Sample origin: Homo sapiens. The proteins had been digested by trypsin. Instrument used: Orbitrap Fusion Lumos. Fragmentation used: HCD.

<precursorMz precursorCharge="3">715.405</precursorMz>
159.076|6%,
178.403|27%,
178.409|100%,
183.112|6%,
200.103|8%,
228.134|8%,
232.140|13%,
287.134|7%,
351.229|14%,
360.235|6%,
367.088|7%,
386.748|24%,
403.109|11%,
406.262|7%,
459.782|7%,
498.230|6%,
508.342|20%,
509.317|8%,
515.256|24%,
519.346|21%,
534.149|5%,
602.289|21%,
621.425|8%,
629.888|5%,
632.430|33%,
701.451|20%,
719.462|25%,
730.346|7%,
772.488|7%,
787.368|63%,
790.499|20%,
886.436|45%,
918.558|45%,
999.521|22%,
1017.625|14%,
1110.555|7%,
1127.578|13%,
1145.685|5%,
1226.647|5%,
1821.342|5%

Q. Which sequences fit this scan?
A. (+304.21)-TILSAQVQLVGQSPGEGR - 0.99

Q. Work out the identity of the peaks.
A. 787.368: y8 | 886.436: y9 | 918.558: b6 | 632.430: b3 | 719.462: b4 | 515.256: y5 | 999.521: y10 | 519.346: b2 | 602.289: y6 | 701.451: b4-18 | 790.499: b5 | 1017.625: b7 | 232.140: y2 | 1127.578: y11 | 200.103: int(AQ) | 228.134: int(QV) | 772.488: b5-18 | 287.134: int(SAQ) | 406.262: b1 | 1110.555: y11-17 | 730.346: y7 | 159.076: int(SA) | 498.230: y5-17 | 1145.685: b8 | 1226.647: y12

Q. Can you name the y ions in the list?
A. y2, y5, y6, y7, y8, y9, y10, y11 and y12.

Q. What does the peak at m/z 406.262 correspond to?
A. m/z 406.262 represents b1, namely the first residue (T), charge 1+.

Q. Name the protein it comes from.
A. tRNA pseudouridine(38/39) synthase (PUS3, Q9BZE2), residues 240 to 257.

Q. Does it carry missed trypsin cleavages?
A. It has none.